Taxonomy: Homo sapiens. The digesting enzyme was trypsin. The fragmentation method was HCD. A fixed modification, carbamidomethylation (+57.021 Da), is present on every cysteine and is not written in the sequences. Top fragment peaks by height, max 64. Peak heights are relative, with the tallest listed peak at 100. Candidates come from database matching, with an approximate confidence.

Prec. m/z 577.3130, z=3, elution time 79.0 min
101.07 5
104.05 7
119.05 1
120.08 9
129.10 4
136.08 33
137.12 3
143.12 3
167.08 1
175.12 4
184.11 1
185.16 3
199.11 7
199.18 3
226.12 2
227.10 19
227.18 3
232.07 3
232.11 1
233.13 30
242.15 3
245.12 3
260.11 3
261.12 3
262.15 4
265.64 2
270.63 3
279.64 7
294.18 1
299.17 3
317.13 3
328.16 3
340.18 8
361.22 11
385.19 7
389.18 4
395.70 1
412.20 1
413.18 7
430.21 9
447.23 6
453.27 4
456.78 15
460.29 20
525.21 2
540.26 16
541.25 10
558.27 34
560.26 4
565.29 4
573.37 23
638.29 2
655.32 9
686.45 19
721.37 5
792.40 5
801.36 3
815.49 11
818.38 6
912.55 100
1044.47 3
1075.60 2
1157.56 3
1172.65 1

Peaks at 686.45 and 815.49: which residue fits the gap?
Gap: 129.04 | Match: glutamate (E) | Residue mass: 129.04

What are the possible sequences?
QMGLQPYPEILVVSR, 0.99

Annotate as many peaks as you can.
m/z 175.12: y1 +R
m/z 262.15: y2 +S
m/z 361.22: y3 +V
m/z 460.29: y4 +V
m/z 573.37: y5 +L
m/z 686.45: y6 +I
m/z 815.49: y7 +E
m/z 912.55: y8 +P
m/z 456.78: y8++
m/z 1075.60: y9 +Y
m/z 1172.65: y10 +P
m/z 260.11: b2 +QM
m/z 317.13: b3 +G
m/z 430.21: b4 +L
m/z 558.27: b5 +Q
m/z 655.32: b6 +P
m/z 818.38: b7 +Y
m/z 1044.47: b9 +PE
m/z 1157.56: b10 +I
m/z 245.12: y2-NH3
m/z 412.20: b4-H2O
m/z 413.18: b4-NH3
m/z 540.26: b5-H2O
m/z 541.25: b5-NH3
m/z 638.29: b6-NH3
m/z 801.36: b7-NH3
m/z 101.07: a1
m/z 232.11: a2
m/z 199.11: int PE-CO
m/z 199.18: int IL-CO
m/z 226.12: int QP
m/z 227.10: int PE
m/z 227.18: int IL
m/z 233.13: int PY-CO
m/z 242.15: int LQ
m/z 261.12: int PY
m/z 299.17: int GLQ
m/z 340.18: int PEI
m/z 389.18: int QPY
m/z 453.27: int PEIL
m/z 104.05: Imm-M
m/z 136.08: Imm-Y